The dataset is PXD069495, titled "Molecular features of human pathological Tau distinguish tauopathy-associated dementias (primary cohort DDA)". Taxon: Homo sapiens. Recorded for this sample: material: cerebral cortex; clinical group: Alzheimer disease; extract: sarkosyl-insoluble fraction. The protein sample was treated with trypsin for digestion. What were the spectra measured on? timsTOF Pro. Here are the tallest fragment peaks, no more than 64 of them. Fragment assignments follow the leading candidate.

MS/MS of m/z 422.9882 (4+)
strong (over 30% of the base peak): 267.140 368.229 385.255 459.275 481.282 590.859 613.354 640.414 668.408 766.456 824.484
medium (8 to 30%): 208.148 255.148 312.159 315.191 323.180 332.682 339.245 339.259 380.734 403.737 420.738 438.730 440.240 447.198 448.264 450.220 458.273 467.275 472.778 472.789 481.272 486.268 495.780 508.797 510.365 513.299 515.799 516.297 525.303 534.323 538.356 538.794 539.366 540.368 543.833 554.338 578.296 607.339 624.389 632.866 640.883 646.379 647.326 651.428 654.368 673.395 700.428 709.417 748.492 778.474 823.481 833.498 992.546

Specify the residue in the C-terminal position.
R, that is, arginine.

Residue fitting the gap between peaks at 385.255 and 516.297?
It works out to 131.042, which fits methionine (M) (residue mass 131.040).

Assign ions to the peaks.
y3+ +PIR at 385.255, y4+ +M at 516.297, y5+ +P at 613.354, y7+ +PI at 823.481, y11++ at 640.883, y12++ +H at 709.417, b6++ at 312.159, b10++ at 538.794, y3-NH3+ at 368.229, y7-NH3++ at 403.737, y9-NH3++ at 525.303, int TISR at 458.273

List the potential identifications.
SPSHTISRPIPMPIR
Match confidence: 0.99

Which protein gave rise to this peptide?
Dystrobrevin alpha (DTNA, Q9Y4J8), residues 564 to 578.

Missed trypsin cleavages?
Count: 0.

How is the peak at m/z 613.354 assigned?
The peak at m/z 613.354 is assigned to y5+, which represents the last 5 residues (PMPIR), charge 1+.